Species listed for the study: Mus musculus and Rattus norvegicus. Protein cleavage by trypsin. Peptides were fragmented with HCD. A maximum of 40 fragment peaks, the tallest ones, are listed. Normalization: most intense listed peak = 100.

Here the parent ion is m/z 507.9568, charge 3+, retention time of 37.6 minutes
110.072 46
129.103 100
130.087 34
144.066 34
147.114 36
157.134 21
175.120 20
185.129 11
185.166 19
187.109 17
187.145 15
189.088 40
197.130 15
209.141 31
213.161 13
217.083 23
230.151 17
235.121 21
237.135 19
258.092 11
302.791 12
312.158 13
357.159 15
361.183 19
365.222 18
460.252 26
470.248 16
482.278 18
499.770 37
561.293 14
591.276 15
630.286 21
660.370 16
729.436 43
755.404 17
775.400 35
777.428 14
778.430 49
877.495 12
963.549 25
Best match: DTLTKPHPC[Carbamidomethyl]VLLK
Est. probability: 0.90
Modifications: carbamidomethylation on C9
Elemental formula: C68H116N18O19S
Monoisotopic mass: 1520.8385 Da
Precursor mass error: +6.6 ppm
Share of listed intensity explained: 47%
Bonds covered: 5 of 12
Measured neutral mass: 1520.849 Da
Identified fragments:
110.07: imm. H
129.10: y1-H2O
130.09: y1-NH3
147.11: y1
187.15: y3^2
189.09: a2
217.08: b2
312.16: b3-H2O
357.16: internal PC[Carbamidomethyl]V
365.22: y6^2
470.25: internal PC[Carbamidomethyl]VL
482.28: y8^2
591.28: internal PHPC[Carbamidomethyl]V
729.44: y6
963.55: y8
Another precursor seems to contribute: QLDSIVGER (2+, m/z 508.78): y1 175.12, y3 361.18, y4 460.25, y6 660.37, y7 775.40